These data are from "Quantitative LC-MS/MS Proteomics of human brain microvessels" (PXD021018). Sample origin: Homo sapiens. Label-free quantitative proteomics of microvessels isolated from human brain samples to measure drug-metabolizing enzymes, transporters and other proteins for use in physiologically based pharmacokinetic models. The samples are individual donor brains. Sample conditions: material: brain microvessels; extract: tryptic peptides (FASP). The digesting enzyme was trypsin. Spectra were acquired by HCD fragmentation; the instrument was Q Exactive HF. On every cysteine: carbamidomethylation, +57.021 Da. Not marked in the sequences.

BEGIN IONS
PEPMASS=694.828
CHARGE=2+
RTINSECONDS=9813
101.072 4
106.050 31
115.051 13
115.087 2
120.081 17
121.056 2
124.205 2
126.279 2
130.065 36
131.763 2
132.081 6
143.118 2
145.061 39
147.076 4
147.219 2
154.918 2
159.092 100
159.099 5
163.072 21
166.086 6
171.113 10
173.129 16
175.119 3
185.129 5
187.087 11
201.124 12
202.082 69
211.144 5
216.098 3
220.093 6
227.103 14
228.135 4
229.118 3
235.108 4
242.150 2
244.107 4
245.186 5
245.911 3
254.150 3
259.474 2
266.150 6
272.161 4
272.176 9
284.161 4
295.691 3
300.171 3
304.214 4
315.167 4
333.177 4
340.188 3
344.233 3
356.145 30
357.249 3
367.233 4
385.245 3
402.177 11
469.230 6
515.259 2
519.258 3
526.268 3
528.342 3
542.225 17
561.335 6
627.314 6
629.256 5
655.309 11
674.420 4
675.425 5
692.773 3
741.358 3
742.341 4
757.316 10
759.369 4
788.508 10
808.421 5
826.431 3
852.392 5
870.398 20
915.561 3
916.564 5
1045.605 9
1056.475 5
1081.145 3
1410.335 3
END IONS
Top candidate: LPEEWSQWLGGS, 99%
Mods: none; Elemental formula: C64H89N15O20; Calculated monoisotopic mass: 1387.6408 Da; Backbone bonds with an ion: 10 of 11; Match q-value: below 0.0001; Taxon: Homo sapiens; Order not fixed by the main ion series: L1-P2
Annotated peaks: 159.092 imm. W, 202.082 y3-H2O, 145.061 y2-H2O, 106.050 y1, 356.145 internal-PEE, 163.072 y2, 870.398 b7, 542.225 internal-PEEW, 227.103 internal-PE, 115.051 internal-GG, 655.309 b5, 402.177 internal-WSQ, 757.316 internal-PEEWSQ, 171.113 internal-LG, 272.176 internal-WL-CO, 469.230 b4, 627.314 a5, 220.093 y3, 1056.475 b8, 629.256 internal-PEEWS, 852.392 b7-H2O, 211.144 b2, 228.135 internal-LGG, 742.341 b6, 101.072 imm. Q, 315.167 y4-H2O, 333.177 y4, 300.171 internal-WL, 216.098 internal-SQ, 340.188 b3, 519.258 y5, 515.259 internal-SQWL, 143.118 internal-LG-CO